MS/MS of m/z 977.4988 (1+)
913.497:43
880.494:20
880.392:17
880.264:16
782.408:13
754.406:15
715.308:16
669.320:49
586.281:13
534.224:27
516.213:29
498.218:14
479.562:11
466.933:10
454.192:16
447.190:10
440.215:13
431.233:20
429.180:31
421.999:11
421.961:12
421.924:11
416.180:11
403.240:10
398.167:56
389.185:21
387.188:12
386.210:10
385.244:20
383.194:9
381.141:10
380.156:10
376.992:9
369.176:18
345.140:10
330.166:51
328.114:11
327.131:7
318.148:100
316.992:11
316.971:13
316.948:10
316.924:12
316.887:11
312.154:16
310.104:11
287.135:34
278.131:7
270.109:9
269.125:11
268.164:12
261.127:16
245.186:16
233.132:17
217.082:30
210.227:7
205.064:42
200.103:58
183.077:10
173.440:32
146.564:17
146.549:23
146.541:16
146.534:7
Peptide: AQSELGM[+15.9949]LL
Match probability: 0.99
Modifications: oxidation on M7 | Molecular formula: C41H72N10O15S | Mass error: +1.6 ppm | Intensity explained: 28% | Backbone bonds with an ion: 5 of 8 | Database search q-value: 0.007 | Protein: Zinc finger protein 446 (ZNF446, Q9NWS9) | Order not fixed by the main ion series: A1-Q2, L5-G6
Peak identities: 200.103 [b2], 245.186 [y2], 287.135 [b3], 385.244 [y4-CH4SO], 398.167 [b4-H2O], 416.180 [b4], 431.233 [y4-H2O], 586.281 [b6], 669.320 [b7-CH4SO], 715.308 [b7-H2O], 782.408 [b8-CH4SO], 913.497 [precursor-CH4SO]

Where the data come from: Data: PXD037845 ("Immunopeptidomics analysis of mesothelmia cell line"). The biological material was derived from Homo sapiens. The analysis was done without digesting the sample with a protease. Measurements were performed with Orbitrap Fusion as the instrument.